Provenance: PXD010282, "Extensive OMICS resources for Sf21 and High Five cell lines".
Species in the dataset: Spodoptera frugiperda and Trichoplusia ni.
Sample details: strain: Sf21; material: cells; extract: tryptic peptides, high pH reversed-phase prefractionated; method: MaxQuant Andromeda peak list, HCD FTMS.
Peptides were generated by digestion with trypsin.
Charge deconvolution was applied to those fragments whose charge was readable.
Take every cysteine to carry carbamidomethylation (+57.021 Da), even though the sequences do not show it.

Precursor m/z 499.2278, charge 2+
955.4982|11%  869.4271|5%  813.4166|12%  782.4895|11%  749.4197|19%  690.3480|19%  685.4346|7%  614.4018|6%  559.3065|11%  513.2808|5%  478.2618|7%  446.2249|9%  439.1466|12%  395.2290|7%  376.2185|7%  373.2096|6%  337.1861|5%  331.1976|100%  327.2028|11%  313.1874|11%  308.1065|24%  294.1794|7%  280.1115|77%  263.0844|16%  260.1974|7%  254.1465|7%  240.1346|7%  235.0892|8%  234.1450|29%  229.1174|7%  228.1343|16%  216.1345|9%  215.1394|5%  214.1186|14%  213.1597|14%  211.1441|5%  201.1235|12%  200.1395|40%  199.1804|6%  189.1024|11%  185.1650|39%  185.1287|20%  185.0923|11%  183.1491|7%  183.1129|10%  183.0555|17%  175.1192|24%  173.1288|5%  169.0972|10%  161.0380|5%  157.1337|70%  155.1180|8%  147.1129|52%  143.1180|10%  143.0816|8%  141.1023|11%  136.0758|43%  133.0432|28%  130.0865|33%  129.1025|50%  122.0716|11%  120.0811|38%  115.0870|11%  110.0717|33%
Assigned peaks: 331.1976 -> y3, 280.1115 -> a2, 147.1129 -> y1, 129.1025 -> y1-H2O, 120.0811 -> Imm-F, 130.0865 -> y1-NH3, 234.1450 -> y2, 133.0432 -> a1, 308.1065 -> b2, 690.3480 -> y6, 439.1466 -> b3, 559.3065 -> y5, 313.1874 -> y3-H2O, 446.2249 -> y4, 216.1345 -> y2-H2O
Ranking:
#1 CFMLDPSK: confident
Modified residues: only the fixed ones; Chemical formula: C43H68N10O13S2; Calculated mass: 996.4409 Da; Precursor mass error: +0.2 ppm; Bond coverage: 6 of 7; Stretches of unproven order: C1-F2